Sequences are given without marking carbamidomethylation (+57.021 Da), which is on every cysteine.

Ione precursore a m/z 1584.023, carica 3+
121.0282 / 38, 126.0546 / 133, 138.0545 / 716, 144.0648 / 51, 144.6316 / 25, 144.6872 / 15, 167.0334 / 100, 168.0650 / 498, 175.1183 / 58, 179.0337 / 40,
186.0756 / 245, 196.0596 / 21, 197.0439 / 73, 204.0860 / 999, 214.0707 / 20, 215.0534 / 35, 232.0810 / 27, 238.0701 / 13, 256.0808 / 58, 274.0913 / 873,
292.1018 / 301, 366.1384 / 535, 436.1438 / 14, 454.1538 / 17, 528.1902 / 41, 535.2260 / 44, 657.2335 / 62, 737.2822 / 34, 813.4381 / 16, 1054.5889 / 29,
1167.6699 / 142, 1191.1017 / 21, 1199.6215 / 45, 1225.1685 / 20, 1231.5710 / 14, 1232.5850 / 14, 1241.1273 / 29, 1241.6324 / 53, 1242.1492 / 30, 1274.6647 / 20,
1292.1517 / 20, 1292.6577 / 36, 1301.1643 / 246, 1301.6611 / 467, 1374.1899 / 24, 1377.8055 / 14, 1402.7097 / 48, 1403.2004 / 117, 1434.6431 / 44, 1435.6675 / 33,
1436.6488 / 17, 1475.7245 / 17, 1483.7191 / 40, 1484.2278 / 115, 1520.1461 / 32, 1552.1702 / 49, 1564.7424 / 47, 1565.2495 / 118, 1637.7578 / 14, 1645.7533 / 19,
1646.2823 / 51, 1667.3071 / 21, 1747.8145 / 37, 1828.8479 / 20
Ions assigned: 138.0545 (HexNAc fragment), 144.0648 (HexNAc fragment), 168.0650 (HexNAc-2H2O), 175.1183 (y1), 186.0756 (HexNAc-H2O), 204.0860 (HexNAc), 274.0913 (NeuAc-H2O), 292.1018 (NeuAc), 366.1384 (HexHexNAc), 528.1902 (Hex2HexNAc), 535.2260 (y4), 657.2335 (HexHexNAcNeuAc), 737.2822 (y6), 813.4381 (b7), 1054.5889 (b9), 1167.6699 (b10), 1199.6215 (Y0++), 1231.5710 (y11), 1232.5850 (y11 M+1), 1301.1643 (Y1++), 1301.6611 (Y1++ M+1), 1374.1899 (Y1+Fuc++), 1377.8055 (b12), 1402.7097 (Y2++), 1403.2004 (Y2++ M+1), 1475.7245 (Y2+Fuc++), 1483.7191 (Y3++), 1484.2278 (Y3++ M+1), 1564.7424 (Y4++), 1565.2495 (Y4++ M+1)
Match: KIESINQQLLPLGN[Glycan:HexNAc4Hex5Fuc1NeuAc2]ISDNMDR selected as M+1 0.90
PTMs: an N-glycan of composition HexNAc4Hex5Fuc1NeuAc2 on N14; Formula: C191H318N36O100S; Theoretical neutral mass: 4748.0626 Da; Matched intensity: 83%; Bonds covered: 7 of 20; Protein match: Laminin subunit alpha-3 (LAMA3, Q16787); Neutral mass: 4749.047 Da (M+1 peak)

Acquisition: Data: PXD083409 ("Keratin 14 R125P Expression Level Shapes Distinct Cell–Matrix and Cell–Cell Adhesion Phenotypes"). The sample was obtained from Homo sapiens. Sample conditions: material: integrin adhesion complexes from keratinocytes; time: 72 h culture; extract: DTBP-crosslinked integrin adhesion complex isolation, in-gel trypsin digestion. Proteolysis was carried out with trypsin. Instrument | Q Exactive HF.